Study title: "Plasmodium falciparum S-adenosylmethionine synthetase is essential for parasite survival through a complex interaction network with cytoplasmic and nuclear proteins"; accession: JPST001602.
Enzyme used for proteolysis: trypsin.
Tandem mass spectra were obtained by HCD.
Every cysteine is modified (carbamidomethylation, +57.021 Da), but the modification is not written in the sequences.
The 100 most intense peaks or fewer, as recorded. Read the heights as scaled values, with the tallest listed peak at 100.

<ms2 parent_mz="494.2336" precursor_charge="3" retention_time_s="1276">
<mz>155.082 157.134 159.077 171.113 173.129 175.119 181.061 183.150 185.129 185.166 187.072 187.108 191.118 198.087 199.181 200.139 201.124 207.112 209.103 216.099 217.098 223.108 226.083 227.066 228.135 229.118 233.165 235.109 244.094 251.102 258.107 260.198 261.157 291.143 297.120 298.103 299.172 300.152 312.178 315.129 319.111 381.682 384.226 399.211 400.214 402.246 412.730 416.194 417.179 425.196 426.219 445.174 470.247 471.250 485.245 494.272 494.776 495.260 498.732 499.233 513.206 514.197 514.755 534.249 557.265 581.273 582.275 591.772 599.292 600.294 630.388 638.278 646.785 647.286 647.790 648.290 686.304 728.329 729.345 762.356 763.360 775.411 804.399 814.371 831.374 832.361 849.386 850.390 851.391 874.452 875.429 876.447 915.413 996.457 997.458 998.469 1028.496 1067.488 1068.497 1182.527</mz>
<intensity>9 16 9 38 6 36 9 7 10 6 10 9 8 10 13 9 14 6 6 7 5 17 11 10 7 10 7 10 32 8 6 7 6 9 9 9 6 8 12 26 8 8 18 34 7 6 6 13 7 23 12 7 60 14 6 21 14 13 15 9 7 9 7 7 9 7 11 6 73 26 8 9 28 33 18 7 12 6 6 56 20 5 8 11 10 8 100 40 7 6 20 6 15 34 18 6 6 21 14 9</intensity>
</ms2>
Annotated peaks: [(175.119, "y1"), (312.178, "y2"), (399.211, "y3"), (470.247, "y4"), (599.292, "y5"), (300.152, "y5++"), (762.356, "y6"), (381.682, "y6++"), (849.386, "y7"), (425.196, "y7++"), (996.457, "y8"), (498.732, "y8++"), (1067.488, "y9"), (534.249, "y9++"), (1182.527, "y10"), (171.113, "b2"), (299.172, "b3"), (581.273, "y5-H2O"), (291.143, "y5-H2O++"), (831.374, "y7-H2O"), (832.361, "y7-NH3"), (416.194, "y7-H2O++"), (646.785, "y11-H2O++"), (647.286, "y11-NH3++"), (159.077, "internal AS"), (187.072, "internal DA"), (200.139, "internal VQ-CO"), (207.112, "internal FS-CO"), (216.099, "internal QD-CO"), (217.098, "internal FS-H2O"), (223.108, "internal SY-CO"), (228.135, "internal VQ"), (235.109, "internal FS"), (244.094, "internal QD"), (251.102, "internal SY"), (315.129, "internal QDA"), (400.214, "y3 13C"), (471.250, "y4 13C"), (499.233, "y8++ 13C"), (600.294, "y5 13C"), (647.790, "y11-NH3++ 13C"), (648.290, "y11-NH3++ 13C2"), (763.360, "y6 13C"), (850.390, "y7 13C"), (851.391, "y7 13C2"), (997.458, "y8 13C"), (998.469, "y8 13C2"), (1068.497, "y9 13C")]
Best match: AVQDAFSYEASHR (0.99)
Share of listed intensity explained: 67%
Order not fixed by the main ion series: A1-V2